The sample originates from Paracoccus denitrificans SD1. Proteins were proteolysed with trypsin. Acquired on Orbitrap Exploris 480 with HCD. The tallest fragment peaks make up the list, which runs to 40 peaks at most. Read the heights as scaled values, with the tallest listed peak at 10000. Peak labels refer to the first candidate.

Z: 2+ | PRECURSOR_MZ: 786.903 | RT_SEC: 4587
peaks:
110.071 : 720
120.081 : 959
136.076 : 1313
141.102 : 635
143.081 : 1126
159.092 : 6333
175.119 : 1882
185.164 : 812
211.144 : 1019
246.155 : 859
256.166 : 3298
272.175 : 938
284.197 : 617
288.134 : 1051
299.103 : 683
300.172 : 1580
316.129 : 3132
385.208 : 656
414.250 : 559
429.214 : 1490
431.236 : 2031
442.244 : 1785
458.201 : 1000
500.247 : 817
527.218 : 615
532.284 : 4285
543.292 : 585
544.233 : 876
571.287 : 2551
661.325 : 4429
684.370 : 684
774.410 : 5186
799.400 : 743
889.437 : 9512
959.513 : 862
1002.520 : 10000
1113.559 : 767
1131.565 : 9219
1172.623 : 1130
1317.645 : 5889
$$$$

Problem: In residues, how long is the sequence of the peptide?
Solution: 14 residues long.

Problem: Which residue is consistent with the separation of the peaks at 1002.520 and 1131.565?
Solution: The two peaks differ by 129.045; this matches glutamate (E), residue mass 129.043.

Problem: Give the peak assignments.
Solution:
  175.119 y1 +R
  246.155 y2 +A
  431.236 y4 +GQ
  532.284 y5 +T
  661.325 y6 +E
  774.410 y7 +L
  889.437 y8 +D
  1002.520 y9 +L
  1131.565 y10 +E
  1317.645 y11 +W
  143.081 b2 +AA
  256.166 b3 +I
  442.244 b4 +W
  571.287 b5 +E
  684.370 b6 +L
  799.400 b7 +D
  1113.559 y10-H2O
  414.250 a4
  543.292 a5
  272.175 internal IW-CO
  288.134 internal WE-CO
  300.172 internal IW
  316.129 internal WE
  429.214 internal IWE
  500.247 internal AIWE
  159.092 Imm-W

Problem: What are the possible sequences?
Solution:
1) AAIWELDLETGQAR, 99%